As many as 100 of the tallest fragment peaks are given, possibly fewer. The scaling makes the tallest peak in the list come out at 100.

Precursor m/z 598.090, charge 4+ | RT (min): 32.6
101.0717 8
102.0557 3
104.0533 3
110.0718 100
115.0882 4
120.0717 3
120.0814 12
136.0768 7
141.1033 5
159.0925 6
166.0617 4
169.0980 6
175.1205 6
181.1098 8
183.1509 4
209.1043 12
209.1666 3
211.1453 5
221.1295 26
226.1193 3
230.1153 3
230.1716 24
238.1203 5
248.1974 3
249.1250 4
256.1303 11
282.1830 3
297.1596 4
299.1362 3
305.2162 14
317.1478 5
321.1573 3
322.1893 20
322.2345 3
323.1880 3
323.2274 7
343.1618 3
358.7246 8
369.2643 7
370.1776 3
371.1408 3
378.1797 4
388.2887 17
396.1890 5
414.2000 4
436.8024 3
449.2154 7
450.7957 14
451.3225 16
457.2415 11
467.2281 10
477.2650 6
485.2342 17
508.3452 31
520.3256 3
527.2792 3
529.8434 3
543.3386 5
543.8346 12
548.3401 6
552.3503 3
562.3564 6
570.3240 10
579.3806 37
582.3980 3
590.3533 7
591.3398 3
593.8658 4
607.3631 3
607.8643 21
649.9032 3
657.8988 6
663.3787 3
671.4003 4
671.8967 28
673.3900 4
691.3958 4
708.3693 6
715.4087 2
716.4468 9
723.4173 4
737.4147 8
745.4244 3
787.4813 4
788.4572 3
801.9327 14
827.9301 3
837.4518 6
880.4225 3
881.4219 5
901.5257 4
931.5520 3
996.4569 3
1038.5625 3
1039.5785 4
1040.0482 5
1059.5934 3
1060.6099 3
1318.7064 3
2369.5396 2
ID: (tmtpro)-K(tmtpro)YWQQMEAHAGK(tmtpro), 99%
Monoisotopic mass: 2388.3194 Da
Bond coverage: 11 of 11
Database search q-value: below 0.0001
Taxon: Mus musculus
Peak annotations: 101.0717: imm Q, 102.0557: imm E, 104.0533: imm M, 110.0718: imm H, 136.0768: imm Y, 159.0925: imm W, 181.1098: internal AH-CO, 209.1043: internal AH, 305.2162: cleaved tag, 358.7246: y4 2+, 369.2643: b1 2+, 450.7957: b2 2+, 451.3225: y1, 508.3452: y2, 543.8346: b3 2+, 562.3564: y3-NH3, 579.3806: y3, 607.8643: b4 2+, 663.3787: b5-NH3 2+, 671.8967: b5 2+, 716.4468: y4, 737.4147: b6 2+, 787.4813: y5, 801.9327: b7 2+, 837.4518: b8 2+

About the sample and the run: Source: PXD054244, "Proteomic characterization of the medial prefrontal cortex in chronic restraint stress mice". Source species: Mus musculus. Chronic restraint stress was used to model depression in mice, and proteins of the medial prefrontal cortex were compared between stressed and control mice by TMT-labelled quantitative proteomics. Differential proteins were analysed for functional enrichment, pointing to synaptic function, autophagy and Wnt2b/beta-catenin signalling. Sample details: material: medial prefrontal cortex. Proteins were cut into peptides with trypsin. Instrument for these spectra: Orbitrap Fusion Lumos.